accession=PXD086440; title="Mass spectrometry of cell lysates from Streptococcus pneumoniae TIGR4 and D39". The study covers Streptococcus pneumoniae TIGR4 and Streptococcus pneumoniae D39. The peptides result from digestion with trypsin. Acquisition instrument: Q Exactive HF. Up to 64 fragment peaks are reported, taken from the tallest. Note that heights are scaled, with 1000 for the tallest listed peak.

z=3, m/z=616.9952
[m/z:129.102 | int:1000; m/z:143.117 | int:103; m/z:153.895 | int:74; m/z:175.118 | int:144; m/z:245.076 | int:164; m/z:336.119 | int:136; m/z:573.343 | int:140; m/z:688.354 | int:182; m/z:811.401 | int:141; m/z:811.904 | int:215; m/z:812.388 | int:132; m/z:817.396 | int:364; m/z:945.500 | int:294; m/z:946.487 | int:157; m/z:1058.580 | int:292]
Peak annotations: y1 +R at 175.118; y5 at 573.343; y6 +D at 688.354; y7 +E at 817.396; y8 +K at 945.500; y9 +L at 1058.580; y14(2+) at 811.401; internal DE at 245.076; internal GYD at 336.119; y14(2+)+i at 811.904
Leading candidate: VKGYDEVLKEDEAVVR
Match confidence: probable, 90%
Runners-up: -
Modifications: none; Molecular formula: C81H133N21O28; Precursor mass error: +0.5 ppm; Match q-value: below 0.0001; Taxon: Streptococcus pneumoniae; Observed mass: 1847.964 Da; Order not fixed by the main ion series: V1-K2, G3-V7, E12-V15